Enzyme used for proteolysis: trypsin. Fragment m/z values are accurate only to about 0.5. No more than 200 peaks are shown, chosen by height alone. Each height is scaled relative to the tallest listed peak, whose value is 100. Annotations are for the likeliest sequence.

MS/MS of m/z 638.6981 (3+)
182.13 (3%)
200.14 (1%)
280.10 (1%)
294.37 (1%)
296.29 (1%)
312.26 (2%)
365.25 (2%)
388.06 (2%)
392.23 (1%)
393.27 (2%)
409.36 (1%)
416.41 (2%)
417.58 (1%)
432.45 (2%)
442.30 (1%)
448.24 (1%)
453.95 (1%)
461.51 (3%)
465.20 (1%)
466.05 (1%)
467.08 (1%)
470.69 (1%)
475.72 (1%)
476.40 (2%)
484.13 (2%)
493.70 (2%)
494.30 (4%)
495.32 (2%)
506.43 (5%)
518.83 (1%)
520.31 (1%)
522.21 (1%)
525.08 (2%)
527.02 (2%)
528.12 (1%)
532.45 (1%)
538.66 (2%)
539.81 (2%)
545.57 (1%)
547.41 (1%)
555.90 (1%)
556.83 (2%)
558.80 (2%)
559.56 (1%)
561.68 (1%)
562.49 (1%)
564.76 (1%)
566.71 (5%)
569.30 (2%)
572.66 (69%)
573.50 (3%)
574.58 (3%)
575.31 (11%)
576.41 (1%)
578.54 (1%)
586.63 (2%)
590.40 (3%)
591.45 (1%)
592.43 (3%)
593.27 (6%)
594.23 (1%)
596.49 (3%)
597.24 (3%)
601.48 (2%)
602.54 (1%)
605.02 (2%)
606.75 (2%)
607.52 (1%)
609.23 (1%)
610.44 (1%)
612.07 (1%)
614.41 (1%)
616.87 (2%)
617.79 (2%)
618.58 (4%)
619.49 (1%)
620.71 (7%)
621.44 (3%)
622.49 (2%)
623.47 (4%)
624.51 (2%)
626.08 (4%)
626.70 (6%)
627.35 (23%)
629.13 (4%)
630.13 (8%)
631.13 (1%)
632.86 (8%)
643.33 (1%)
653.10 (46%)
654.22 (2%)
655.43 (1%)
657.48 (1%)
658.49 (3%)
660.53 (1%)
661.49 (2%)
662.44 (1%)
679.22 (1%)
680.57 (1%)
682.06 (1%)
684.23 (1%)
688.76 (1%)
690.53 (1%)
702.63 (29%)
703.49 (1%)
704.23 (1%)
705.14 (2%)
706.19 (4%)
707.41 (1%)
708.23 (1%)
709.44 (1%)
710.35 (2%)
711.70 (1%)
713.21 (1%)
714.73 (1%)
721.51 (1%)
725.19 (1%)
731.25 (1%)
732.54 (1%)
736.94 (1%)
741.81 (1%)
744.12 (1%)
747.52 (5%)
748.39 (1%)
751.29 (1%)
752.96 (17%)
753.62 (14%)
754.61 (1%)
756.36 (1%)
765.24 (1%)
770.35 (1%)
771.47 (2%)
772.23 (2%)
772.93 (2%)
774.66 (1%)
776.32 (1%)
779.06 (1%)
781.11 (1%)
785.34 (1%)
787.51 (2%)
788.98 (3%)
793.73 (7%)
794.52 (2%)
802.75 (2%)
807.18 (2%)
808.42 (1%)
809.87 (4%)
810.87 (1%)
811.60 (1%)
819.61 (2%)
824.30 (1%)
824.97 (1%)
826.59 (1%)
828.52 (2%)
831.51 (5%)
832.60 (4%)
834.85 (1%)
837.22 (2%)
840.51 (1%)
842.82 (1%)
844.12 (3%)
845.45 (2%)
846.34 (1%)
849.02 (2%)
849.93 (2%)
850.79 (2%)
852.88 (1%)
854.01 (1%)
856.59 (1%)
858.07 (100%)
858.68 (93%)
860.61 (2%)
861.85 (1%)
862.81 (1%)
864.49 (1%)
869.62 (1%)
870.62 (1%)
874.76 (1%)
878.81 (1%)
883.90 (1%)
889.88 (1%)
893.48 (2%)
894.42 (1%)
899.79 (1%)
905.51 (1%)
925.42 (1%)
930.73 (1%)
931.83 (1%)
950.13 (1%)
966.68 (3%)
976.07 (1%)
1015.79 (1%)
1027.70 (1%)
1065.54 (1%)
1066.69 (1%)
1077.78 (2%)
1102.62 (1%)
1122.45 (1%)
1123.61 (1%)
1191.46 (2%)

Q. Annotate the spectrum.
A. 590.40 [y5], 831.51 [y8], 653.10 [y12²⁺], 702.63 [y13²⁺], 752.96 [y14²⁺], 858.07 [y16²⁺], 572.66 [y16³⁺], 627.35 [b12²⁺], 182.13 [b2-H2O], 494.30 [b5-NH3], 592.43 [b6-H2O], 591.45 [y5+i]

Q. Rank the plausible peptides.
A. QAPLTVINFVGLAEGTKR 99%

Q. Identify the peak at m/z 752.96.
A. m/z 752.96 = y14²⁺; the last 14 residues (TVINFVGLAEGTKR), charge 2+.

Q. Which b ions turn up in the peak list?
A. b12.

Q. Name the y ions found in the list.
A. y5, y8, y12, y13, y14 and y16.

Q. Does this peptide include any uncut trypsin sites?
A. 1, namely after K17.